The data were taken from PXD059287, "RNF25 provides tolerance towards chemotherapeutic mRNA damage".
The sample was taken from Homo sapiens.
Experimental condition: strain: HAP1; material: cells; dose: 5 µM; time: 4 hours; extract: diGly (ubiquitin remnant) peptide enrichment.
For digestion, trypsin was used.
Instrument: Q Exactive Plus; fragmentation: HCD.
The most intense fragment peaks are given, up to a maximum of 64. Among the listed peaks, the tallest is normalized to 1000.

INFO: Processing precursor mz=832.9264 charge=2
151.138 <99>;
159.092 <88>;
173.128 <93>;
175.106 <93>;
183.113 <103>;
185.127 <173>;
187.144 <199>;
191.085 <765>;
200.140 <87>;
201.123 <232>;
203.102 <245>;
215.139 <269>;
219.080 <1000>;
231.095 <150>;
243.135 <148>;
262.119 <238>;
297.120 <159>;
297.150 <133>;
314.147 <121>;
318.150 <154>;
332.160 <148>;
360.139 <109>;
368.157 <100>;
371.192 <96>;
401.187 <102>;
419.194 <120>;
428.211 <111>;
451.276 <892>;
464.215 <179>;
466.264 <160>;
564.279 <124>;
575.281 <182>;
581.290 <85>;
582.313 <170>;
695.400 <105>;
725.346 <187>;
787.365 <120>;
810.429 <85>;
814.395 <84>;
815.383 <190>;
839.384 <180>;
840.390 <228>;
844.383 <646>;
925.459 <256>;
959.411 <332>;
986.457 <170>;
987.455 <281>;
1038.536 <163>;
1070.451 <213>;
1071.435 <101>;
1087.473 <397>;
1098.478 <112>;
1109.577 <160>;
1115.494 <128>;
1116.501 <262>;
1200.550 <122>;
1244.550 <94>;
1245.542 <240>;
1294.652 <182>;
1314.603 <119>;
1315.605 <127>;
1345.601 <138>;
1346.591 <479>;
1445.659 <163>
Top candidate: LEQGQAIDDLMPAQK(+8), probability 99%
PTMs: a heavy SILAC label on K15
Elemental formula: C64[13C]6H117N17[15N]2O25S
Explained intensity: 20%
Protein: Creatine kinase B-type (CKB, P12277)
Position in protein: 367-381
Protein's organism: Homo sapiens
Measured neutral mass: 1663.838 Da
Explained peaks:
151.138 <99> ?;
159.092 <88> ?;
173.128 <93> ?;
175.106 <93> ?;
183.113 <103> ?;
185.127 <173> ?;
187.144 <199> ?;
191.085 <765> ?;
200.140 <87> ?;
201.123 <232> ?;
203.102 <245> ?;
215.139 <269> a2;
219.080 <1000> ?;
231.095 <150> ?;
243.135 <148> b2;
262.119 <238> ?;
297.120 <159> ?;
297.150 <133> ?;
314.147 <121> ?;
318.150 <154> ?;
332.160 <148> ?;
360.139 <109> ?;
368.157 <100> ?;
371.192 <96> b3;
401.187 <102> ?;
419.194 <120> ?;
428.211 <111> b4;
451.276 <892> y4;
464.215 <179> ?;
466.264 <160> ?;
564.279 <124> ?;
575.281 <182> ?;
581.290 <85> ?;
582.313 <170> y5;
695.400 <105> y6;
725.346 <187> ?;
787.365 <120> ?;
810.429 <85> y7;
814.395 <84> ?;
815.383 <190> ?;
839.384 <180> ?;
840.390 <228> ?;
844.383 <646> ?;
925.459 <256> y8;
959.411 <332> ?;
986.457 <170> ?;
987.455 <281> ?;
1038.536 <163> y9;
1070.451 <213> ?;
1071.435 <101> ?;
1087.473 <397> ?;
1098.478 <112> ?;
1109.577 <160> y10;
1115.494 <128> ?;
1116.501 <262> ?;
1200.550 <122> ?;
1244.550 <94> ?;
1245.542 <240> ?;
1294.652 <182> y12;
1314.603 <119> ?;
1315.605 <127> ?;
1345.601 <138> ?;
1346.591 <479> ?;
1445.659 <163> ?